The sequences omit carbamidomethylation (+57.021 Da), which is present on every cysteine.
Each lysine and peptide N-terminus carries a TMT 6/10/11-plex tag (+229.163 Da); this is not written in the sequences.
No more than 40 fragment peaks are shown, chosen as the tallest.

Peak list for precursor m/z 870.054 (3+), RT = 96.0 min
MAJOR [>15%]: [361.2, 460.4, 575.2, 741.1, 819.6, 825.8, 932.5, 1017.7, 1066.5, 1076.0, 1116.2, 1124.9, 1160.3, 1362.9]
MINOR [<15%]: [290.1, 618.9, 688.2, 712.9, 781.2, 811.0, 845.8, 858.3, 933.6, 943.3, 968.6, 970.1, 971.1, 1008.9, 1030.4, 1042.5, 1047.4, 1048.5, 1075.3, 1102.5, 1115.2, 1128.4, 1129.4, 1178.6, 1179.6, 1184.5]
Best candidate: SQSSSLLDMGNMSAS(+79.97)DLDVADR - moderate, 80%; SQSSSLLDMGNMS(+79.97)ASDLDVADR - very low, 20%
Protein: Exocyst complex component 1 (EXOC1, Q9NV70); Protein positions: 487-508; Taxon: Homo sapiens; Precursor neutral mass: 2607.140 Da
Assigned peaks, assuming the first: 1124.9 [b19^2], 741.1 [b12^2], 1160.3 [b20^2], 361.2 [y3], 575.2 [y5], 1076.0 [b19-98^2], 932.5 [b7], 1017.7 [b17^2], 819.6 [b6 or b14^2], 460.4 [y4], 968.6 [b17-98^2], 1128.4 [y10], 1178.6 [b9], 1129.4 [y10+i], 688.2 [y6 or b5-18], 1047.4 [b8], 970.1 [y8], 781.2 [y14^2], 811.0 [b14-18^2], 290.1 [y2], 1179.6 [b9+i]

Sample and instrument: Sample from Homo sapiens. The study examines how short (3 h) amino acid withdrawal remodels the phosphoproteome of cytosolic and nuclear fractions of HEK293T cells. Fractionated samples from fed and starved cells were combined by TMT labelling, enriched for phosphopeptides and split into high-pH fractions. Experimental condition: strain: HEK293T; material: cells; extract: phosphopeptide enrichment (Fe-NTA); fraction: 5. Digestion was done with trypsin. Acquired on Orbitrap Fusion Lumos with CID. MS2 resolution: low (0.5 m/z tolerance).